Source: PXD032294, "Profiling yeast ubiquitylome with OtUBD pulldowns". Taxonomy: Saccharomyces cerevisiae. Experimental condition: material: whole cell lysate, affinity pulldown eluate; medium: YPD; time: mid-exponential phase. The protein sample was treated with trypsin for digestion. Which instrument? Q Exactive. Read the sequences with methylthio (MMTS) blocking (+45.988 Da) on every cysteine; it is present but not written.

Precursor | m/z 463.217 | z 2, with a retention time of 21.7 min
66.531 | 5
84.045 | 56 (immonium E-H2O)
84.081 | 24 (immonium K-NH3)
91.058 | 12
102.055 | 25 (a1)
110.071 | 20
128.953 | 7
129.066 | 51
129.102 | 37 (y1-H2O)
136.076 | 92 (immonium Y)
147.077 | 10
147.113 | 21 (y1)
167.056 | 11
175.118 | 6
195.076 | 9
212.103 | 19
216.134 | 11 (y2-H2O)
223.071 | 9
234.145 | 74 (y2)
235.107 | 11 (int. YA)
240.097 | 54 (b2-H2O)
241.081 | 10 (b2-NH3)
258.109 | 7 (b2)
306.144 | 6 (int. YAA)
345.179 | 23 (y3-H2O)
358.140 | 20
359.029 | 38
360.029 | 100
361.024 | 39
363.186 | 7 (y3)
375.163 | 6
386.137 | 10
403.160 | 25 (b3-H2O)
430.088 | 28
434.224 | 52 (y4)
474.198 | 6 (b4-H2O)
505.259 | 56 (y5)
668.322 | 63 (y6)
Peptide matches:
1. EQYAAESK (confidence 0.99)
Theoretical neutral mass: 924.4189 Da
Bond coverage: 6 of 7
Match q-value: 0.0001
Residues the ladder does not order: E1-Q2